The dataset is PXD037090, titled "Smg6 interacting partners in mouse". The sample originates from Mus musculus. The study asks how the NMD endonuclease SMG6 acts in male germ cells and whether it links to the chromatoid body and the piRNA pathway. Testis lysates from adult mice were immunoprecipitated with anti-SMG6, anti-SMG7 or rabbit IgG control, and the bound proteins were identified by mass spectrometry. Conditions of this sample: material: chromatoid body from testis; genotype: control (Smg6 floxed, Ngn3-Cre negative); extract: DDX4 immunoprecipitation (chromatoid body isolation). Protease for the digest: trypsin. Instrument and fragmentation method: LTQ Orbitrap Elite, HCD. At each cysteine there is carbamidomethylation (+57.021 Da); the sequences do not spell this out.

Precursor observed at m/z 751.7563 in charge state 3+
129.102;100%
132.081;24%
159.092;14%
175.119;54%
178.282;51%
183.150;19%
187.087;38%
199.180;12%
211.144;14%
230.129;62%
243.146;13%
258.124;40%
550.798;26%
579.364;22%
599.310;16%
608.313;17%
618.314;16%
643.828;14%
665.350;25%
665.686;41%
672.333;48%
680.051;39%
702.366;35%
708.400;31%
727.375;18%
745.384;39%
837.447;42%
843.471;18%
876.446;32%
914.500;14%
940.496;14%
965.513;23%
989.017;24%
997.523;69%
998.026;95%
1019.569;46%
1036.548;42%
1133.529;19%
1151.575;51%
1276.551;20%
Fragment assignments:
ion	m/z
y1	175.119
y16++	843.471
y18++	914.500
y20++	1019.569
y20+++	680.051
Best hit: SKPLAASPKPGALKESSDKVSR
Reliability: tentative, 60%
Runners-up: another sequence or form (tentative, 40%)
Measured neutral mass: 2252.247 Da